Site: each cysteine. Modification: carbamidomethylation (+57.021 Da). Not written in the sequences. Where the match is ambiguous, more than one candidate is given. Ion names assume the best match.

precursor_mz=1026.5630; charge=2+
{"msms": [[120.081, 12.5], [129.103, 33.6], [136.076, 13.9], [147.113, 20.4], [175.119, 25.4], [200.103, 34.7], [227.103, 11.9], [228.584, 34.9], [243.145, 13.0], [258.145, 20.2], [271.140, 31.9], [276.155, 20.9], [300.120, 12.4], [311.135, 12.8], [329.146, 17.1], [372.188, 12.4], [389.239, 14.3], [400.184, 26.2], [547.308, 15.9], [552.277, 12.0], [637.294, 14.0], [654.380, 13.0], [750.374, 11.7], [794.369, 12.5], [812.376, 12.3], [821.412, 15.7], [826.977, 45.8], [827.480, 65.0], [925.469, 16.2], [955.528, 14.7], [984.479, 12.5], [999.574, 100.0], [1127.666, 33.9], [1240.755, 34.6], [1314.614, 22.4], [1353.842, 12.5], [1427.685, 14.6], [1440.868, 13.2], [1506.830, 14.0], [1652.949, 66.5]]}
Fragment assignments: {"y1-H2O": 129.103, "y1": 147.113, "b3": 200.103, "internal EP": 227.103, "a4": 243.145, "y2-H2O": 258.145, "b4": 271.140, "y2": 276.155, "internal PDS": 300.120, "internal AGAE": 329.146, "a5": 372.188, "y3": 389.239, "b5": 400.184, "y5": 547.308, "internal PDSILK": 654.380, "b9-H2O": 794.369, "b9": 812.376, "y15++": 826.977, "y15++ isotope": 827.480, "b10": 925.469, "y18++": 955.528, "y9": 999.574, "y10": 1127.666, "y11": 1240.755, "y12": 1353.842, "y13": 1440.868, "y15": 1652.949}
Possible peptides:
  AAGAEPDSILKPELLSAIEK [0.99]
Mods: none | Molecular formula: C91H154N22O31 | Monoisotopic mass: 2051.1150 Da | Precursor error: -1.7 ppm | Protein: UBX domain-containing protein 6 (UBXN6, Q9BZV1) | Location: 420-439 | Residues whose order the peaks leave open: P6-D7, P12-L15, S16-A17

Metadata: Material from Homo sapiens was analysed. Experimental condition: material: stress granule immunoprecipitate; genotype: FUS wild type; treatment: anti-GFP pull-down (GFP-G3BP1); stress: sodium arsenite 0.5 mM. The proteins underwent trypsin digestion. Fragment spectra were generated by HCD and measured on Orbitrap Exploris 480.